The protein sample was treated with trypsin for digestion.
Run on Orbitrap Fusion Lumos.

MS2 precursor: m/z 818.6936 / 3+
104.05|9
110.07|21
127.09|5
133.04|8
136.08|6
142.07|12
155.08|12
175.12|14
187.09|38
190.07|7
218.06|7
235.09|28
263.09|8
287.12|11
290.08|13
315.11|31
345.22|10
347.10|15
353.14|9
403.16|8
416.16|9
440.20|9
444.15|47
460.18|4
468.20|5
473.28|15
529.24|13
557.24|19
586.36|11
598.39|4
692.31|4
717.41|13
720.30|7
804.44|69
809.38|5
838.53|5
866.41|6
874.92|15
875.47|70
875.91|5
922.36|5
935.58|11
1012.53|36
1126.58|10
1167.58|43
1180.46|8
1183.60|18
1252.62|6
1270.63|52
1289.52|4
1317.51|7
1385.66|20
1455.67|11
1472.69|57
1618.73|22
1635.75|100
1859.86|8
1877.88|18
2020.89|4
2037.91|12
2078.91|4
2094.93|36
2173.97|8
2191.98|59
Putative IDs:
- MMPGC(+57.02)EIYSDSGNHASMIQGIR, 99%
Theoretical neutral mass: 2453.0596 Da | Intensity explained: 82% | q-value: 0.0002
Annotation: 175.12: y1+ +R; 345.22: y3+ +GI; 473.28: y4+ +Q; 586.36: y5+ +I; 717.41: y6+ +M; 804.44: y7+ +S; 875.47: y8+ +A; 1012.53: y9+ +H; 1126.58: y10+ +N; 1183.60: y11+ +G; 1270.63: y12+ +S; 1385.66: y13+ +D; 1472.69: y14+ +S; 1635.75: y15+ +Y; 874.92: y16++ +I; 1877.88: y17+ +E; 2037.91: y18+ +C(+57.02); 2094.93: y19+ +G; 2191.98: y20+ +P; 263.09: b2+ +MM; 1252.62: y12-H2O+; 1455.67: y14-NH3+; 1618.73: y15-NH3+; 809.38: y15-H2O++; 866.41: y16-NH3++; 1859.86: y17-H2O+; 2020.89: y18-NH3+; 2173.97: y20-H2O+; 235.09: a2+; 127.09: int(PG-CO); 155.08: int(PG); 218.06: int(GC(+57.02)); 290.08: int(C(+57.02)E); 315.11: int(PGC(+57.02)); 347.10: int(GC(+57.02)E); 403.16: int(C(+57.02)EI); 444.15: int(PGC(+57.02)E); 460.18: int(GC(+57.02)EI); 557.24: int(PGC(+57.02)EI); 720.30: int(PGC(+57.02)EIY); 104.05: imm. M; 110.07: imm. H; 133.04: imm. C(cam); 136.08: imm. Y